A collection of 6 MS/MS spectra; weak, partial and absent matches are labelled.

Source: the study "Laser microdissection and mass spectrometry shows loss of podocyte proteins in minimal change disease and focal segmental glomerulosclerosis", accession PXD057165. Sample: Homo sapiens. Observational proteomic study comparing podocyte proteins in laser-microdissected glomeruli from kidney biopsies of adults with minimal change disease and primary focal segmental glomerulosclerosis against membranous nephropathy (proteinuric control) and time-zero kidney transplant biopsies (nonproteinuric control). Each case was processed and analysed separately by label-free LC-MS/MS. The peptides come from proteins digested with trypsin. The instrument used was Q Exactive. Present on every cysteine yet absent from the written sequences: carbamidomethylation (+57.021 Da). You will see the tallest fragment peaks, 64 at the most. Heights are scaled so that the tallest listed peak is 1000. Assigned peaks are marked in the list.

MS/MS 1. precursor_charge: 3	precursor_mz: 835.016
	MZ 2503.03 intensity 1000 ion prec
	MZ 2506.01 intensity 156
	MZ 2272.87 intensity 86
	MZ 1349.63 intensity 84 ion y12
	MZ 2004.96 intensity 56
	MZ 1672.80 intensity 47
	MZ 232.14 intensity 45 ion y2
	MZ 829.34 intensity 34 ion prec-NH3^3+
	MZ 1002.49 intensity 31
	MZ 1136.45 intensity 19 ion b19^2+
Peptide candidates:
* CSCDRVTCDGAYRPVCAQDGR: tentative, 60%

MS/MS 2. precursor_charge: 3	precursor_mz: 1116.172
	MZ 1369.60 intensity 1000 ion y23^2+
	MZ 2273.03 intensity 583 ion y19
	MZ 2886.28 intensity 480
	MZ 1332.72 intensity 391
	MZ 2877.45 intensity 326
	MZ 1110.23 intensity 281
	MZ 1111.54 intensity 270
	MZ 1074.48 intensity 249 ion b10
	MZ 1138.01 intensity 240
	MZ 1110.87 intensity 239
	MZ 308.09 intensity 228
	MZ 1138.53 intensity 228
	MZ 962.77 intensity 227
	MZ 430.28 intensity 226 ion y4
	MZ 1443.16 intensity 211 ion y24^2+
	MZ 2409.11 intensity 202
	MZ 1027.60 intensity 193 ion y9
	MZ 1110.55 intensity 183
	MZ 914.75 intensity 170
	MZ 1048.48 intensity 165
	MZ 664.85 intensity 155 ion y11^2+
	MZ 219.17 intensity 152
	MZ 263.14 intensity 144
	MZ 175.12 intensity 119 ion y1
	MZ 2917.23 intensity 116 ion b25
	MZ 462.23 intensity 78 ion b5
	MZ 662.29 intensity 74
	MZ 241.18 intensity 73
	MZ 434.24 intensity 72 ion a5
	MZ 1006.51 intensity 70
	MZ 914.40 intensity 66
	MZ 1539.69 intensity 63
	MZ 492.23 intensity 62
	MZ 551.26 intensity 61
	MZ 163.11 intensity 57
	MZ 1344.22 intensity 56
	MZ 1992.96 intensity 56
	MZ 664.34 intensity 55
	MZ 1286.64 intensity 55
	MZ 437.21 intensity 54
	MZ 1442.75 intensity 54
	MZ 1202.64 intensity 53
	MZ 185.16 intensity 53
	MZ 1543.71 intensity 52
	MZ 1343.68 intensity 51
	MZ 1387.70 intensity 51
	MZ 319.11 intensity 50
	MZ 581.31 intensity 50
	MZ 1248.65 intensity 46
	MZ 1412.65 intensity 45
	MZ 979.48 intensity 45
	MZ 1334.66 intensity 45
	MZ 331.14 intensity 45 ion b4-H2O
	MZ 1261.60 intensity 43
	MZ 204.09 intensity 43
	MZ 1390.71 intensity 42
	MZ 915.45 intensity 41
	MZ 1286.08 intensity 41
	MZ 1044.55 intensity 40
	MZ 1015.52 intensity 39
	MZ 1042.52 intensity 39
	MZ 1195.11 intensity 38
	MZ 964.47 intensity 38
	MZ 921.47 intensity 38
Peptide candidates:
* GFSGIFPACHPCHACFGDWDRVVQDLAAR: fairly confident, 90%
Modifications: only the fixed ones
Elemental formula: C147H212N44O41S3
Theoretical neutral mass: 3345.5019 Da
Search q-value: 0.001

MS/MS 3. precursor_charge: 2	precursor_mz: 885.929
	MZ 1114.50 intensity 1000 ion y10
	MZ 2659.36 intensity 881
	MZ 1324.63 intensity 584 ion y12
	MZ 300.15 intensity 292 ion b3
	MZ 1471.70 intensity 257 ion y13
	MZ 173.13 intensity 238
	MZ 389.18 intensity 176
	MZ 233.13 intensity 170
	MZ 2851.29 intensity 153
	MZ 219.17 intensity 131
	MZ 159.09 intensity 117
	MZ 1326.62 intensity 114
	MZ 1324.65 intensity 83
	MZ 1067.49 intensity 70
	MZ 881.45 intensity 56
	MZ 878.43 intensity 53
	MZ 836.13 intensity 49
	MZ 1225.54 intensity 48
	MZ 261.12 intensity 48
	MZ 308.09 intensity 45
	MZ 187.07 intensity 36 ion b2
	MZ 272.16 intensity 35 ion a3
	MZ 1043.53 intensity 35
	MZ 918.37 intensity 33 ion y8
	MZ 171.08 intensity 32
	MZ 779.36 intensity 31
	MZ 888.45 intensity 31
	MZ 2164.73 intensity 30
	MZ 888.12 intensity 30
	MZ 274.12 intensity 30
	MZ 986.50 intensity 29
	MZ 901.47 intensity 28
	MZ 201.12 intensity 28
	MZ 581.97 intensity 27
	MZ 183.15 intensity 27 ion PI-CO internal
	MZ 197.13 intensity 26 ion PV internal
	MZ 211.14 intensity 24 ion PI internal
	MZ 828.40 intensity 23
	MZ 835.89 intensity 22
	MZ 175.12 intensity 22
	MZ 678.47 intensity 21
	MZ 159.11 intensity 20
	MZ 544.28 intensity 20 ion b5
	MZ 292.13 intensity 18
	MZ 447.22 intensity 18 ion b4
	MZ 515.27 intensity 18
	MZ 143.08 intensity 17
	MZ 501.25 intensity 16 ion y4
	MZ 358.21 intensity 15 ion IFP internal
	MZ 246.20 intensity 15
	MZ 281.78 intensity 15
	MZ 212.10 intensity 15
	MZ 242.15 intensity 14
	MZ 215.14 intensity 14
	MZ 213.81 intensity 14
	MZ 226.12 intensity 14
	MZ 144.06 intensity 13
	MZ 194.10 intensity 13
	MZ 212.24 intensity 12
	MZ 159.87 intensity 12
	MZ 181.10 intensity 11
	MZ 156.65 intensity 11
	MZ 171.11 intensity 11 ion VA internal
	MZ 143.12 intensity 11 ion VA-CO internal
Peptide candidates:
* DAIFPIPVACDAPCPK: fairly confident, 90%
Modifications: only the fixed ones
Elemental formula: C79H123N19O23S2
Theoretical neutral mass: 1769.8481 Da
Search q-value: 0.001

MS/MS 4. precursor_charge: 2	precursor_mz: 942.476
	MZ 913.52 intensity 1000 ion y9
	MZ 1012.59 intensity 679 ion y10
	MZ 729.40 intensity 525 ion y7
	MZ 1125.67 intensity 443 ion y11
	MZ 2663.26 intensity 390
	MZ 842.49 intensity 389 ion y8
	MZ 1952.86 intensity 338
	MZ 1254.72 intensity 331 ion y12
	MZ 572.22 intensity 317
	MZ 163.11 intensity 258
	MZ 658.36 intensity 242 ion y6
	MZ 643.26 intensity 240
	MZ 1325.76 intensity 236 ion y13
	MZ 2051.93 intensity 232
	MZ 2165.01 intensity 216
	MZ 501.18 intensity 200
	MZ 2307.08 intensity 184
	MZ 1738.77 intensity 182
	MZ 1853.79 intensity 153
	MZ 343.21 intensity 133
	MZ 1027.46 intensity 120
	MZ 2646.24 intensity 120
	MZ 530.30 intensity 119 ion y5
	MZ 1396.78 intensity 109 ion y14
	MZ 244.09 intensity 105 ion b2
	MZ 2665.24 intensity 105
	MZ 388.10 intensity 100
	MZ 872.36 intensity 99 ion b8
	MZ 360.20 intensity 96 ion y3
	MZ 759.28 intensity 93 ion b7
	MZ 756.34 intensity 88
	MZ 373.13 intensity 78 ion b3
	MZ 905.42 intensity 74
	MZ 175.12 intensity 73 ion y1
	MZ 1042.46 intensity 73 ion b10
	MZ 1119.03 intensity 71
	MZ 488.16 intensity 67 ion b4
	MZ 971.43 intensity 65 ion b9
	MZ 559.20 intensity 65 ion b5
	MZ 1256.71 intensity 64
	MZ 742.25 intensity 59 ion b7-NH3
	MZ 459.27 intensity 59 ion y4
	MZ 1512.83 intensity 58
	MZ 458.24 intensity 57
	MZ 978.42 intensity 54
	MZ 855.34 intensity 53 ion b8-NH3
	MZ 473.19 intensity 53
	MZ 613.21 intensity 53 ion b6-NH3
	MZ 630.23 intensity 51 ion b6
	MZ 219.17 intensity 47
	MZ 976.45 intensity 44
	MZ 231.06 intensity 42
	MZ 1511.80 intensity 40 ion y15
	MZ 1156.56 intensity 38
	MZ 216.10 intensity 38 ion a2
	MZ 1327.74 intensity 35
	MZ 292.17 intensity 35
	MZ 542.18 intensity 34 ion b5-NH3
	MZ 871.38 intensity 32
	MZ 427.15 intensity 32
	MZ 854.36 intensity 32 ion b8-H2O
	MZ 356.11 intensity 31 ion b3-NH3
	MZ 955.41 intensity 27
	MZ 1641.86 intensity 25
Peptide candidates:
* NEEDAAELVALAQAVNAR: confident, 99%
Modifications: none
Elemental formula: C78H130N24O30
Theoretical neutral mass: 1882.9385 Da
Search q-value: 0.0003

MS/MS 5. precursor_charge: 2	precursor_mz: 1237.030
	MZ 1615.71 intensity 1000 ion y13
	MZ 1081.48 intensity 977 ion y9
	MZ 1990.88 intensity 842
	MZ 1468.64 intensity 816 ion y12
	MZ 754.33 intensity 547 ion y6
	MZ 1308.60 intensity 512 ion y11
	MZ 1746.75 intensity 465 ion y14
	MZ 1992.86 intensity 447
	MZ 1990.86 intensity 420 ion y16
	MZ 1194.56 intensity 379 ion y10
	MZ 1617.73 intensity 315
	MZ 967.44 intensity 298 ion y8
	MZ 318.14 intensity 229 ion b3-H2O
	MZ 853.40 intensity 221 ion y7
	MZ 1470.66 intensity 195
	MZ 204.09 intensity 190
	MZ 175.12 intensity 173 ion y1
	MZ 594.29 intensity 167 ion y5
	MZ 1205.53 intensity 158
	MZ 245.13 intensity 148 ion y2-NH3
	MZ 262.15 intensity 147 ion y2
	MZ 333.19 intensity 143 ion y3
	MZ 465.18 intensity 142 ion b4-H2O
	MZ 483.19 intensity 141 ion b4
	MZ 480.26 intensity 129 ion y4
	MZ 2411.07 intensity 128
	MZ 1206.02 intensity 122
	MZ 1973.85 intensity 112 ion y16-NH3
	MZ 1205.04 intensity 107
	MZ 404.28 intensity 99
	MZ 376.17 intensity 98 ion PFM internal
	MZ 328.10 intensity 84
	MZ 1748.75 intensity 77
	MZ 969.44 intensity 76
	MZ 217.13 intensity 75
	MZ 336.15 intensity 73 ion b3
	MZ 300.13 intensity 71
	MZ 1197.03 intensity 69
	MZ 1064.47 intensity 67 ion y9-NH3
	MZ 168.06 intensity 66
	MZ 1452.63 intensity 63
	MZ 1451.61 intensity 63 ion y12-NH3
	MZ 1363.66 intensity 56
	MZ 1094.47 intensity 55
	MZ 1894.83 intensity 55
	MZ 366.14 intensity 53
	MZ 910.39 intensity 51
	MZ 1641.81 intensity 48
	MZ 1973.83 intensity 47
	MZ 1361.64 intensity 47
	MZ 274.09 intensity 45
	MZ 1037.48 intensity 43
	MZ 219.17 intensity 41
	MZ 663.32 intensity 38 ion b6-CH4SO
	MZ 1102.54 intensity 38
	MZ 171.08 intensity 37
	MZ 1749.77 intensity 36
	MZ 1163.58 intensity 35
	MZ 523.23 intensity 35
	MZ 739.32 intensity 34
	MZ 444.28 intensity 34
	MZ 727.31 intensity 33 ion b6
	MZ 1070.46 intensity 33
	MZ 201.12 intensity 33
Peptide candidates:
* FSTM(+15.99)PFMFCNINNVCNFASR: confident, 99%
Modifications: oxidation on M4
Elemental formula: C107H157N29O31S4
Theoretical neutral mass: 2472.0483 Da
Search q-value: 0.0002

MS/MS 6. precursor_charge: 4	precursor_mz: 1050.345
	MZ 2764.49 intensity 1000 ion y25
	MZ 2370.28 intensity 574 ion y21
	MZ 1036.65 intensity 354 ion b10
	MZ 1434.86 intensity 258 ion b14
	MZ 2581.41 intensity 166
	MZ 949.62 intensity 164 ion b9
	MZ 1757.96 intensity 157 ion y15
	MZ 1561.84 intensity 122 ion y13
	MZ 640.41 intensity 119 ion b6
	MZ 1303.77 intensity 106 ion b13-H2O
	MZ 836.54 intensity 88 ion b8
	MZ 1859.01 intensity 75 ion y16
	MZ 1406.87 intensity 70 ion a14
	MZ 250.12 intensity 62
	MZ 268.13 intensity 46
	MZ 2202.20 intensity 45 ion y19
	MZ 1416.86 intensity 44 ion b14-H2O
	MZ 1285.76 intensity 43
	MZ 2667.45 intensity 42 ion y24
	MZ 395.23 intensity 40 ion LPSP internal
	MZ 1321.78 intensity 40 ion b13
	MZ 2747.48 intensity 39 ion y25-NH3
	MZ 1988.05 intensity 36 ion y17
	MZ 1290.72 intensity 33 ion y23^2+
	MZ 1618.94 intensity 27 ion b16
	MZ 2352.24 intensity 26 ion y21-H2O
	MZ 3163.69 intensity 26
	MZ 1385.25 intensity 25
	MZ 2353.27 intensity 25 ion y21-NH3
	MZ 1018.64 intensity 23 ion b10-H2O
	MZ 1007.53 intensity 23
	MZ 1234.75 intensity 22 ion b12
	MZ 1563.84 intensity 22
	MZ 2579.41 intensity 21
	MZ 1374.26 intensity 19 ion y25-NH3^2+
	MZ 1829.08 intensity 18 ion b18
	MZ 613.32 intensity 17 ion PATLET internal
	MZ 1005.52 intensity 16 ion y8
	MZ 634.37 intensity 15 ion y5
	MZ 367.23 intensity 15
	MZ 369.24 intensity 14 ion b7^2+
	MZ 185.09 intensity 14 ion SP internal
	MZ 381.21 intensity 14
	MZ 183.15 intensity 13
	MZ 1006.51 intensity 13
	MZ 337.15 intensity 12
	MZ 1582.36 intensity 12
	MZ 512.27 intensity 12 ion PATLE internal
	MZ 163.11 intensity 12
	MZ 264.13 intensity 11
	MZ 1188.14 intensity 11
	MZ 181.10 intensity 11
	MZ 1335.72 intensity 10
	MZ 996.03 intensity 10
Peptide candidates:
* RLGSLLPVLSPTSLPSPLPATLETPVPAFLKNQEFLQAR: fairly confident, 90%
Modifications: none
Elemental formula: C194H317N49O54
Theoretical neutral mass: 4197.3566 Da
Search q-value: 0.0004